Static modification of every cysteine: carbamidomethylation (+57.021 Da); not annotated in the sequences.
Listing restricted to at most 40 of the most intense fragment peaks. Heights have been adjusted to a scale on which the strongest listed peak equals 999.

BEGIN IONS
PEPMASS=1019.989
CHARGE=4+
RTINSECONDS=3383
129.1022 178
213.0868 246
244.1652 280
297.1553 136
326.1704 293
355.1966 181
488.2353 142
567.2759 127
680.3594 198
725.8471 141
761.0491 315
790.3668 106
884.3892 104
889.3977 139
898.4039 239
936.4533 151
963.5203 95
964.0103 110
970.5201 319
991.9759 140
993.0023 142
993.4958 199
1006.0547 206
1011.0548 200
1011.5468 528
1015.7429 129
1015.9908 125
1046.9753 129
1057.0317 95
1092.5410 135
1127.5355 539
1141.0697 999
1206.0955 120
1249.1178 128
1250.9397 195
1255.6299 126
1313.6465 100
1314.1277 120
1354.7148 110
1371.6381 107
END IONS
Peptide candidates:
* IPDPSAVKPEDWDESEPAQIEDSSVVKPAGWLDDEPK with an M+1 precursor - 90%
Chemical formula: C180H271N43O65; Monoisotopic mass: 4074.9222 Da; Explained intensity: 65%; Cleavages seen: 13 of 36; Observed mass: 4075.927 Da (M+1 peak); Order taken from the database: I1-D3, P4-V7, K8-D13, S15-E16, E21-V26, P28-D33, D34-E35, P36-K37
Marked peaks: y1-H2O = 129.1022, int. PD = 213.0868, y2 = 244.1652, int. PAQ = 297.1553, b3 = 326.1704, y3-H2O = 355.1966, y4 = 488.2353, int. PDPSAV = 567.2759, b7 = 680.3594, b13++ = 725.8471, y21+++ = 761.0491, b14++ = 790.3668, b16-H2O++ = 889.3977, b16++ = 898.4039, y17++ = 936.4533, y18++ = 993.0023, y18++ isotope = 993.4958, y19++ = 1057.0317, y20++ = 1092.5410, y10 = 1127.5355, y21++ = 1141.0697, y23++ = 1249.1178, y11 = 1255.6299

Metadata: Sample organism: Homo sapiens. The peptides result from digestion with trypsin. Fragmented using HCD.